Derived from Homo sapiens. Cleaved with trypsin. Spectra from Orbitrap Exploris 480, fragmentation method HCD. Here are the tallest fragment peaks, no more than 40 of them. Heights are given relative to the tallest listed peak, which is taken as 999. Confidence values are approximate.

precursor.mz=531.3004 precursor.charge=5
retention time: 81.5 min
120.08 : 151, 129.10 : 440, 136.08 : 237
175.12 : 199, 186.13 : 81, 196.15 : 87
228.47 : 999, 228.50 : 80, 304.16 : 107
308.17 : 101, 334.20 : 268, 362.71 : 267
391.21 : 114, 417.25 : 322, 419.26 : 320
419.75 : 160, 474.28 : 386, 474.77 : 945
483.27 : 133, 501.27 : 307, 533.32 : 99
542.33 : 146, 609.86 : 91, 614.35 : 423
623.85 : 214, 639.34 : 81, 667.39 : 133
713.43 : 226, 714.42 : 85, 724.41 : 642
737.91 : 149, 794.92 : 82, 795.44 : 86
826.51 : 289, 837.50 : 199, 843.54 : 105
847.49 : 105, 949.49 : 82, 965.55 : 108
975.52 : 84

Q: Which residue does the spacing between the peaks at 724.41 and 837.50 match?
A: The step is 113.09; leucine or isoleucine (L/I) has residue mass 113.08 and matches it.

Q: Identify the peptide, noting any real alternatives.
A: KGISDLVLKEYLDNVQLGHILER
Confidence: firm

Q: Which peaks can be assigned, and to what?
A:
474.77: y8-NH3++
724.41: y6
614.35: b6
474.28: y8-H2O++
417.25: y3
419.26: y7++
501.27: b5
826.51: b8
334.20: y5++
362.71: y6++
136.08: imm(Y)
713.43: b7
623.85: b11++
175.12: y1
837.50: y7
737.91: b13++
542.33: b10++
483.27: y8++
667.39: y5
965.55: y8
304.16: y2
308.17: int(LGH)
533.32: b10-H2O++
186.13: b2

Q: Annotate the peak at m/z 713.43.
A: The signal at m/z 713.43 is annotated b7: the first 7 residues (KGISDLV), charge 1+.

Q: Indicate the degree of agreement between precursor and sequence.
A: Against the calculated m/z of 531.3002, the error is +0.4 ppm.

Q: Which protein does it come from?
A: ATP-binding cassette sub-family D member 3 (ABCD3, P28288), residues 535 to 557.

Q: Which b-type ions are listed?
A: b2, b5, b6, b7, b8, b10, b11 and b13.